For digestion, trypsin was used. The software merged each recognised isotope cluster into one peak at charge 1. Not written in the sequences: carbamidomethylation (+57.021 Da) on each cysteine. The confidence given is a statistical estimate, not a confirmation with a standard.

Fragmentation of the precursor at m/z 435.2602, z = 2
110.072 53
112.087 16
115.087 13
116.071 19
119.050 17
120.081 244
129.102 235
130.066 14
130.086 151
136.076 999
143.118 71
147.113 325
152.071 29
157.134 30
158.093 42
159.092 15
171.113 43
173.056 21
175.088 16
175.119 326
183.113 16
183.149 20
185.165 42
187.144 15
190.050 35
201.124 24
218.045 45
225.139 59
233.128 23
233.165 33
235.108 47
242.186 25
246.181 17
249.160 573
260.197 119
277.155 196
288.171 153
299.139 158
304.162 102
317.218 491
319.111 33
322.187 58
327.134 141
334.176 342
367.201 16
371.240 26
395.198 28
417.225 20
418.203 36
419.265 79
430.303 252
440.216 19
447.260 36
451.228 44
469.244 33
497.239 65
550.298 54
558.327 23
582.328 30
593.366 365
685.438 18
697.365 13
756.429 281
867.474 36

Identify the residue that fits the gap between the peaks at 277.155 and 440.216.
Observed 163.061, residue mass 163.063, matched to tyrosine (Y).

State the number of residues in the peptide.
Number of residues: 7.

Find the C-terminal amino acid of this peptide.
K, lysine.

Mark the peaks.
y1 +K = 147.113, y2 +L = 260.197, y3 +G = 317.218, y4 +I = 430.303, y5 +Y = 593.366, y6 +Y = 756.429, b2 +IY = 277.155, b3 +Y = 440.216, y1-H2O = 129.102, y1-NH3 = 130.086, y2-H2O = 242.186, a2 = 249.160, internal IG-CO = 143.118, internal IG = 171.113, internal YY-CO = 299.139, internal YY = 327.134, internal YIG = 334.176, internal YIGL = 447.260, internal YYIG = 497.239, Imm-Y = 136.076

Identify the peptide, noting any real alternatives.
1) IYYIGLK [confident]

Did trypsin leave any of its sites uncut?
No missed cleavages.

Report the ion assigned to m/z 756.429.
The identity of the m/z 756.429 peak is y6: the last 6 residues (YYIGLK), charge 1+.